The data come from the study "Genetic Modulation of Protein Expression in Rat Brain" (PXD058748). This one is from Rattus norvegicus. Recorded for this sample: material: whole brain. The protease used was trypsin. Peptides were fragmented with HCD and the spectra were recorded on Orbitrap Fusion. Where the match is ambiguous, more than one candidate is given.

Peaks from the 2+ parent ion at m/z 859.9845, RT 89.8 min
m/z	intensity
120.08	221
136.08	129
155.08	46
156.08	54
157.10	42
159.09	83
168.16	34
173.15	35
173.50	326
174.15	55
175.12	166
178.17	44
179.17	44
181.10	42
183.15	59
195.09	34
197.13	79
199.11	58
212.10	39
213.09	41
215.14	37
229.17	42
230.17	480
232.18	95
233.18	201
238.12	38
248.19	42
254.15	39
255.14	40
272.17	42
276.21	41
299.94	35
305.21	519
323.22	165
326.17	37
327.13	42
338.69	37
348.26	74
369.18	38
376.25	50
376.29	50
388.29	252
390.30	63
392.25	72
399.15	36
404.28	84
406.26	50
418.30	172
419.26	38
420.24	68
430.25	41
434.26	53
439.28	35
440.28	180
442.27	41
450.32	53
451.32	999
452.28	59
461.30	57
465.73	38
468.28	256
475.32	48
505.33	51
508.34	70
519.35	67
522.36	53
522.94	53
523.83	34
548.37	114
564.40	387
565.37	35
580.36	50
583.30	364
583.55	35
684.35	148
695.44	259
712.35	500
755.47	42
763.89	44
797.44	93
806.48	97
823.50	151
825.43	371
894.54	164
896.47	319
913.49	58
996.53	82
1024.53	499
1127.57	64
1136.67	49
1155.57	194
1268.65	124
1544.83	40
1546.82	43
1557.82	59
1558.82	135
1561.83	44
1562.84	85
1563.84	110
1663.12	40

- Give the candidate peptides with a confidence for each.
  {"(+304.21)-YDELAQMLK(+304.21)": "almost certain, 99%"}

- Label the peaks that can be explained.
  451.32 (y1+); 564.40 (y2+); 695.44 (y3+); 823.50 (y4+); 894.54 (y5+); 1136.67 (y7+); 468.28 (b1+); 583.30 (b2+); 712.35 (b3+); 825.43 (b4+); 896.47 (b5+); 1024.53 (b6+); 1155.57 (b7+); 1268.65 (b8+); 806.48 (y4-NH3+); 440.28 (a1+); 684.35 (a3+); 797.44 (a4+); 996.53 (a6+); 1127.57 (a7+); 136.08 (immonium Y); 305.21 (cleaved tag)